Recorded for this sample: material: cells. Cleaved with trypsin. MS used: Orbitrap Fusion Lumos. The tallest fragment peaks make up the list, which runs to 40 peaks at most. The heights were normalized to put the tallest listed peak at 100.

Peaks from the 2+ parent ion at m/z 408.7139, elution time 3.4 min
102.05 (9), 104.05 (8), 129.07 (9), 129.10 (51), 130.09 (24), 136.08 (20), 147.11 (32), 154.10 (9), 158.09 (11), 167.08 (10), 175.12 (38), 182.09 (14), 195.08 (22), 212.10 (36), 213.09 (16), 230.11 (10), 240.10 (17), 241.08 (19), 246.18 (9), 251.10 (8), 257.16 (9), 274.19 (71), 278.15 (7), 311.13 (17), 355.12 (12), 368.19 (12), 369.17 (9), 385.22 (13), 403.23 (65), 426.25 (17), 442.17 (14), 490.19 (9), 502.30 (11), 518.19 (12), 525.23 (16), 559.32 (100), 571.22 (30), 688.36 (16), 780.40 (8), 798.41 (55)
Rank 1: QEGVEVR (confident, 99%)
Mods: none
Monoisotopic mass: 815.4137 Da
Mass error: -0.6 ppm
Intensity explained: 46%
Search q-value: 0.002
Order not fixed by the main ion series: none
Assignments: 102.05 is immonium E, 158.09 is y1-NH3, 175.12 is y1, 230.11 is a2, 240.10 is b2-H2O, 241.08 is b2-NH3, 257.16 is y2-NH3, 274.19 is y2, 385.22 is y3-H2O, 403.23 is y3, 502.30 is y4, 525.23 is b5-H2O, 559.32 is y5, 688.36 is y6